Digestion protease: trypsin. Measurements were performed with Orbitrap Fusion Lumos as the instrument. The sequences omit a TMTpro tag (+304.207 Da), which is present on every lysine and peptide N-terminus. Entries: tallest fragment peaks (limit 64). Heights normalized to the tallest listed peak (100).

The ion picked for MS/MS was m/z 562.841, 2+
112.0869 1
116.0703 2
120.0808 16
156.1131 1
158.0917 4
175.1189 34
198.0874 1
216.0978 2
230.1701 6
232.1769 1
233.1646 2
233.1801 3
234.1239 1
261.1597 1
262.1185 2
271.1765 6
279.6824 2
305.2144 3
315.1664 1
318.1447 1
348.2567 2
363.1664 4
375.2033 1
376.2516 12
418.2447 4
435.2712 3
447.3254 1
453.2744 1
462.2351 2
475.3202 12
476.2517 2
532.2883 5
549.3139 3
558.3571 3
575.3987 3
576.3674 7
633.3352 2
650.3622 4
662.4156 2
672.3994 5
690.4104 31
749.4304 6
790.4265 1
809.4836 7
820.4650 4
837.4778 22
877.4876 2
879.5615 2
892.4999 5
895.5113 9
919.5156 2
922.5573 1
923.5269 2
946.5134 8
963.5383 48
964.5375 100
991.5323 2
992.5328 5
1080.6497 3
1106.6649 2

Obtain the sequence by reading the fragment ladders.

For the precursor at m/z 562.841 in charge state 2+, the neutral mass is 1123.667 Da.

We read the y series from the C-terminus, starting from water plus a proton (19.018):
y1 175.1189: +156.1011 = R
y3 435.2712: +260.1523 = tentatively F + L/I, order unknown
y4 549.3139: +114.0427 = N
y5 650.3622: +101.0483 = T
y6 749.4304: +99.0682 = V
From the last y ion to the intact peptide (MH+): 375.24 = A with the terminal +304.21

b ladder, starting at 1.007 for a proton, read from the N-terminus:
b1 376.2516: +375.2443 = A with the terminal +304.21
b2 475.3202: +99.0686 = V
b3 576.3674: +101.0472 = T
b4 690.4104: +114.0430 = N
b5 837.4778: +147.0674 = F
MH+ minus water minus the last b ion: 269.19 = tentatively L/I + R, order unknown

Joining the ladders at b 837.4778 and y 175.1189: 113.09 = L/I

Peptide: AVTNFIR | calculated mass: 1123.667 Da. Telling L from I takes more than these masses.

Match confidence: almost certain, 99%
Ions assigned: y1 at 175.1189 | y3 at 435.2712 | y4 at 549.3139 | y5 at 650.3622 | y6 at 749.4304 | b1 at 376.2516 | b2 at 475.3202 | b3 at 576.3674 | b4 at 690.4104 | b5 at 837.4778 | y1-NH3 at 158.0917 | y2-NH3 at 271.1765 | y3-NH3 at 418.2447 | y4-NH3 at 532.2883 | y5-NH3 at 633.3352 | b3-H2O at 558.3571 | b4-H2O at 672.3994 | a1 at 348.2567 | a2 at 447.3254 | a4 at 662.4156 | a5 at 809.4836 | internal-TN-H2O at 198.0874 | internal-TN at 216.0978 | internal-FI-CO at 233.1646 | internal-NF-CO at 234.1239 | internal-FI at 261.1597 | internal-NF at 262.1185 | internal-VTN at 315.1664 | internal-TNF at 363.1664 | internal-NFI at 375.2033 | internal-VTNF at 462.2351 | internal-TNFI at 476.2517 | imm R-NH3 at 112.0869 | imm F at 120.0808 | tag ion at 305.2144